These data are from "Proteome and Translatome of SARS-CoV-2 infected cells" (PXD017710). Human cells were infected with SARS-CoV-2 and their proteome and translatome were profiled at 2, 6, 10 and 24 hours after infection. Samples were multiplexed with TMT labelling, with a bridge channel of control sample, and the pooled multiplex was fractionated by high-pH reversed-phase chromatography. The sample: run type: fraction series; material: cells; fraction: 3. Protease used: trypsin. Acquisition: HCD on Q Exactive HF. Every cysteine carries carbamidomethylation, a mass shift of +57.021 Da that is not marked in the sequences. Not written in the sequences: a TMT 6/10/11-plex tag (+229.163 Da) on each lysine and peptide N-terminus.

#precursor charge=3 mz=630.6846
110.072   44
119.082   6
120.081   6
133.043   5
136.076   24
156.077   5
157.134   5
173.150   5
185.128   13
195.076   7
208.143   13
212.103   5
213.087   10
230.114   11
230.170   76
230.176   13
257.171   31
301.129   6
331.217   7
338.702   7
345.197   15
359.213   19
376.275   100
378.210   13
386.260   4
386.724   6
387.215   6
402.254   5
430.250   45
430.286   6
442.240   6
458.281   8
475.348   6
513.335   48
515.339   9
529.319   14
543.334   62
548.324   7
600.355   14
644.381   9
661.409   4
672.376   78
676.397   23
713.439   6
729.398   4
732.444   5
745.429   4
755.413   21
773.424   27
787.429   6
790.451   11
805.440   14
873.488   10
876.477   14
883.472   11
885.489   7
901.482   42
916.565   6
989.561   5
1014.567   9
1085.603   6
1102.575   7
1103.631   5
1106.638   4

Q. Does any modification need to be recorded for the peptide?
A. No, none to report.

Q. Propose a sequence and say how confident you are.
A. EAIETQLAEYHK
Reliability: 99%
Close rivals: none close

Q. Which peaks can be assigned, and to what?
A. 110.07 imm H | 136.08 imm Y | 157.13 int. AI-CO | 185.13 int. AI | 212.10 int. TQ-H2O | 230.11 int. TQ | 230.17 intact tag | 257.17 y2++ | 301.13 int. YH | 331.22 a1 | 338.70 y3++ | 359.21 b1 | 376.28 y1 | 402.25 a2 | 430.25 b2 | 513.34 y2 | 515.34 a3 | 543.33 b3 | 644.38 a4 | 672.38 b4 | 676.40 y3 | 745.43 a5 | 755.41 b5-H2O | 773.42 b5 | 787.43 y4-H2O | 805.44 y4 | 873.49 a6 | 876.48 y5 | 883.47 b6-H2O | 901.48 b6 | 989.56 y6 | 1014.57 b7 | 1085.60 b8
Another precursor seems to contribute: DLAALGDK, charge 2, m/z 630.88; its peaks: 458.28 b2 | 529.32 b3 | 548.32 y3 | 600.36 b4 | 661.41 y4 | 713.44 b5 | 732.44 y5 | 885.49 b7 | 916.57 y7